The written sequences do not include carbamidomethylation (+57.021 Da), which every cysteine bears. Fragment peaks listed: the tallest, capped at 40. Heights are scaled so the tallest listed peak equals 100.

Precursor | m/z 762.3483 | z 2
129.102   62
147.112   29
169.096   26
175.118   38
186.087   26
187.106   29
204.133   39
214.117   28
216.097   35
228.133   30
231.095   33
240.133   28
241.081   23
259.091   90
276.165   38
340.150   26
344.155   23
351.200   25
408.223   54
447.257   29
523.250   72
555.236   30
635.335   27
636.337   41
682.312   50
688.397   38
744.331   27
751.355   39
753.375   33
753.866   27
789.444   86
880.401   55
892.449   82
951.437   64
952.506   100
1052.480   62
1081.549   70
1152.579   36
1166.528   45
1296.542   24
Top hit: LNEDCPIGYADTR
ID confidence: high
Mods: only the fixed ones
Molecular formula: C63H98N18O24S
Calculated monoisotopic mass: 1522.6722 Da
Matched intensity: 20%
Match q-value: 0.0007
Observed mass: 1522.682 Da
Order taken from the database: L1-N2, E3-D4, P6-I7, G8-D11
Annotation:
| m/z | ion |
|---|---|
| 175.118 | y1 |
| 276.165 | y2 |
| 682.312 | y6 |
| 892.449 | y8 |
| 1052.480 | y9 |
| 1296.542 | y11 |
| 228.133 | b2 |
| 340.150 | b3-NH3 |
Further peaks fit a co-eluting peptide: VSANAEYTAAVTGAAK/2 at m/z 762.39, with y1 147.112, b2 187.106, y5 447.257, y8 688.397, y9 789.444, y10 952.506, y11 1081.549, y12 1152.579

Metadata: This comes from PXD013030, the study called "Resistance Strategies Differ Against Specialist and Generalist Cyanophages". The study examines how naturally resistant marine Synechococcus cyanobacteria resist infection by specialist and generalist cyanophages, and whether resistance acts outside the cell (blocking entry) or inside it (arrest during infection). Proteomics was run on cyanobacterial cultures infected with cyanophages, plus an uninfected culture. Sample conditions: organism: Synechococcus; treatment: cyanophage infection. enzyme=trypsin. MS/MS on Q Exactive, fragmentation by HCD.